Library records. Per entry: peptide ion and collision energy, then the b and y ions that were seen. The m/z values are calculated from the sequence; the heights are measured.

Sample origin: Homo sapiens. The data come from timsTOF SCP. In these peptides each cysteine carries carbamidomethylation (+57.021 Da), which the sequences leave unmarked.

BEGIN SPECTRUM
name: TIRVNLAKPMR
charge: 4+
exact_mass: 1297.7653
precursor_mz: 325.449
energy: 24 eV
Peak	m/e	rel. int. (%)	ion
1	306.159	100	y2
2	371.240	64	b3
3	403.212	62	y3
4	531.307	21	y4
5	584.352	63	b5
6	602.344	62	y5
END SPECTRUM

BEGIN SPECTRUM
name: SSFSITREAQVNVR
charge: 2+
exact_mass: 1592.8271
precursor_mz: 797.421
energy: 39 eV
Peak	m/e	rel. int. (%)	ion
1	322.140	26	b3
2	388.230	74	y3
3	409.172	79	b4
4	487.299	70	y4
5	522.256	56	b5
6	615.357	74	y5
7	686.394	42	y6
8	815.437	64	y7
9	908.447	46	b8
10	1206.611	100	b11
END SPECTRUM

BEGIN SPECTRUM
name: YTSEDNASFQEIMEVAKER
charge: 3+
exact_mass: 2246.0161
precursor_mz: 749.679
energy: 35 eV
Peak	m/e	rel. int. (%)	ion
1	265.118	44	b2
2	304.162	7	y2
3	352.150	37	b3
4	366.206	82	y6(2+)
5	431.726	71	y7(2+)
6	432.257	34	y3
7	481.193	69	b4
8	488.268	45	y8(2+)
9	503.294	100	y4
10	596.220	50	b5
11	602.362	19	y5
12	616.819	22	y10(2+)
13	690.353	91	y11(2+)
14	731.405	27	y6
15	733.869	41	y12(2+)
16	769.388	38	y13(2+)
17	781.300	31	b7
18	826.409	36	y14(2+)
19	862.445	61	y7
20	868.332	38	b8
21	883.923	53	y15(2+)
22	948.444	69	y16(2+)
23	975.529	32	y8
24	991.960	52	y17(2+)
25	1015.400	16	b9
26	1042.484	56	y18(2+)
27	1104.572	7	y9
28	1272.501	14	b11
END SPECTRUM

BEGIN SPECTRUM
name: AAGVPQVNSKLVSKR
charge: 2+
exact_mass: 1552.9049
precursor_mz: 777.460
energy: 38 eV
Peak	m/e	rel. int. (%)	ion
1	390.246	35	y3
2	396.224	68	b5
3	489.314	100	y4
4	602.398	96	y5
5	730.493	74	y6
6	817.525	38	y7
7	952.521	70	b10
END SPECTRUM

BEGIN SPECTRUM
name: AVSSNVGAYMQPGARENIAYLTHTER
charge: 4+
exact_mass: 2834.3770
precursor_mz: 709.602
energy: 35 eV
Peak	m/e	rel. int. (%)	ion
1	258.145	41	b3
2	304.162	97	y2
3	345.177	19	b4
4	378.704	27	y6(2+)
5	405.209	70	y3
6	459.220	48	b5
7	460.235	60	y7(2+)
8	495.754	60	y8(2+)
9	542.268	44	y4
10	552.296	45	y9(2+)
11	558.288	25	b6
12	643.316	60	y5
13	673.839	56	y11(2+)
14	686.347	39	b8
15	756.400	59	y6
16	787.408	79	y13(2+)
17	809.886	83	b16(2+)
18	815.918	58	y14(2+)
19	864.445	100	y15(2+)
20	919.463	65	y7
21	928.474	44	y16(2+)
22	993.994	42	y17(2+)
23	1108.509	50	b11
24	1139.555	39	y20(2+)
END SPECTRUM

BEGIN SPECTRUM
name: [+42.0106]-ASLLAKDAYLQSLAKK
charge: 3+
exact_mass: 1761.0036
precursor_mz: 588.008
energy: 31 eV
Peak	m/e	rel. int. (%)	ion
1	275.208	82	y2
2	314.171	27	b3
3	337.713	83	y6(2+)
4	346.245	46	y3
5	394.255	8	y7(2+)
6	427.255	8	b4
7	459.329	42	y4
8	498.292	16	b5
9	511.306	62	y9(2+)
10	546.361	100	y5
11	568.819	44	y10(2+)
12	632.867	75	y11(2+)
13	668.385	86	y12(2+)
14	674.420	52	y6
15	724.927	47	y13(2+)
16	741.414	22	b7
17	787.504	34	y7
18	812.451	34	b8
19	824.985	59	y15(2+)
20	975.515	23	b9
21	1136.631	25	y10
END SPECTRUM

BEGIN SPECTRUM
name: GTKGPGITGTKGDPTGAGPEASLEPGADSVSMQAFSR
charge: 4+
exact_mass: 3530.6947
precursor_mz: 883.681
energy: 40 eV
Peak	m/e	rel. int. (%)	ion
1	262.151	100	y2
2	287.171	32	b3
3	344.193	69	b4
4	409.219	89	y3
5	441.246	89	b5
6	463.232	65	y8(2+)
7	480.257	94	y4
8	608.315	79	y5
9	611.351	12	b7
10	676.817	90	y13(2+)
11	713.370	57	b16(2+)
12	739.356	67	y6
13	741.338	51	y14(2+)
14	748.889	56	b17(2+)
15	777.400	50	b18(2+)
16	826.388	51	y7
17	870.468	24	b10
18	890.447	58	b20(2+)
19	925.456	29	y8
20	925.966	38	b21(2+)
21	969.482	74	b22(2+)
22	1012.488	54	y9
23	1026.024	63	b23(2+)
24	1090.545	51	b24(2+)
25	1127.515	92	y10
26	1353.664	25	b30(2+)
END SPECTRUM

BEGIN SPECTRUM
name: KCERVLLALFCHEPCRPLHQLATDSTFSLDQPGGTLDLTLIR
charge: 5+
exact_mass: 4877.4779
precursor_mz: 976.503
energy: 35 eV
Peak	m/e	rel. int. (%)	ion
1	288.203	29	y2
2	393.718	34	b6(2+)
3	401.287	29	y3
4	502.335	21	y4
5	574.277	17	b4
6	578.340	100	y11(2+)
7	615.419	5	y5
8	642.370	33	y12(2+)
9	699.883	24	y13(2+)
10	730.446	32	y6
11	828.921	27	b13(2+)
12	843.530	25	y7
13	944.578	16	y8
14	1001.599	11	y9
15	1058.620	12	y10
16	1083.634	32	b9
17	1155.673	35	y11
END SPECTRUM

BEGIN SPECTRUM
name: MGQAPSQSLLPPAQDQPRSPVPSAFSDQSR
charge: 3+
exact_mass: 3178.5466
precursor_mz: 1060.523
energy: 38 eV
Peak	m/e	rel. int. (%)	ion
1	317.128	79	b3
2	388.165	83	b4
3	390.210	39	y3
4	485.218	35	b5
5	572.250	41	b6
6	592.269	18	y5
7	700.308	35	b7
8	717.360	29	y13(2+)
9	765.887	17	y14(2+)
10	787.340	35	b8
11	810.374	22	y7
12	829.916	30	y15(2+)
13	900.424	31	b9
14	951.459	51	y17(2+)
15	951.978	79	b18(2+)
16	994.459	35	y9
17	1013.508	43	b10
18	1035.504	69	y19(2+)
19	1084.030	100	y20(2+)
20	1140.572	31	y21(2+)
21	1142.081	37	b22(2+)
22	1240.630	34	y23(2+)
23	1396.702	32	y26(2+)
END SPECTRUM